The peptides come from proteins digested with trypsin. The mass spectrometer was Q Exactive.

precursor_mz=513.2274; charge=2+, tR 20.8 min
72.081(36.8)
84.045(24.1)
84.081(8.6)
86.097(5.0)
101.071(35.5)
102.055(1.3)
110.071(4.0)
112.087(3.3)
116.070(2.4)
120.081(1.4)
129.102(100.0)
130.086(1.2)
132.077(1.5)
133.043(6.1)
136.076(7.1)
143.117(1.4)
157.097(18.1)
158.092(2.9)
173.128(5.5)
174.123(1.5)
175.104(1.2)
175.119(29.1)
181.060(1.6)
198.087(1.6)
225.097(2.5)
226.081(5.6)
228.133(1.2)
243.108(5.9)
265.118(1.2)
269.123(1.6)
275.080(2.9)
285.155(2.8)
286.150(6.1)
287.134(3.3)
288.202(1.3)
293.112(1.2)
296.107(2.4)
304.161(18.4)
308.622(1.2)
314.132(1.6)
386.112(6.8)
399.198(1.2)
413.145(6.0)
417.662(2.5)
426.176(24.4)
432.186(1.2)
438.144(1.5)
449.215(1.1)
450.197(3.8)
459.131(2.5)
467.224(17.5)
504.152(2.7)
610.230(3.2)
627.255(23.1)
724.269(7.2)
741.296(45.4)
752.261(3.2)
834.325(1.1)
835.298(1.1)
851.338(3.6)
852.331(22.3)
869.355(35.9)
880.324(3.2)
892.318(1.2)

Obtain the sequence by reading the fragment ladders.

The precursor appears at m/z 513.2274 with charge 2+; its neutral mass is 1024.440 Da.

y series | from C-terminus | start H2O + H+ (19.018):
y1 175.119: +156.101 = R
y2 304.161: +129.042 = E
y3 467.224: +163.063 = Y
y4 627.255: +160.031 = C(+57.02)
y5 741.296: +114.041 = N
y6 869.355: +128.059 = Q
What is left from the last y ion to MH+: 156.09 = a gap, perhaps R, or G + V

Starting from a proton (1.007), the b series reads from the N-terminus:
b ion 157.097: +156.090 = a gap, perhaps R, or G + V
b ion 285.155: +128.058 = Q
b ion 399.198: +114.043 = N
b ion 851.338: +452.140 = a gap that this step does not resolve
Last b ion to MH+ minus water: 156.10 = R

Putting the steps together: [gap 156.090]QNC[Carbamidomethyl]YER. This is not a full sequence.

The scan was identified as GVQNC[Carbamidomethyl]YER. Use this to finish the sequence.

- GV: calculated 156.090, observed 156.090
The peptide's calculated mass is 1024.440 Da.

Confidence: 99%
Assignments:
immonium V: 72.081
immonium E-H2O: 84.045
immonium Q: 101.071
immonium E: 102.055
immonium R-NH3: 112.087
a2: 129.102
immonium C(cam): 133.043
immonium Y: 136.076
b2: 157.097
y1-NH3: 158.092
y1: 175.119
int(VQ): 228.133
int(QN): 243.108
int(YE-CO): 265.118
int(NC[Carbamidomethyl]): 275.080
b3: 285.155
y2-H2O: 286.150
y2-NH3: 287.134
int(YE): 293.112
y2: 304.161
y4 2+: 314.132
b4: 399.198
y6-H2O 2+: 426.176
int(NC[Carbamidomethyl]Y): 438.144
y3-H2O: 449.215
y3-NH3: 450.197
y3: 467.224
y4-NH3: 610.230
y4: 627.255
y5-NH3: 724.269
y5: 741.296
b7: 851.338
y6-NH3: 852.331
y6: 869.355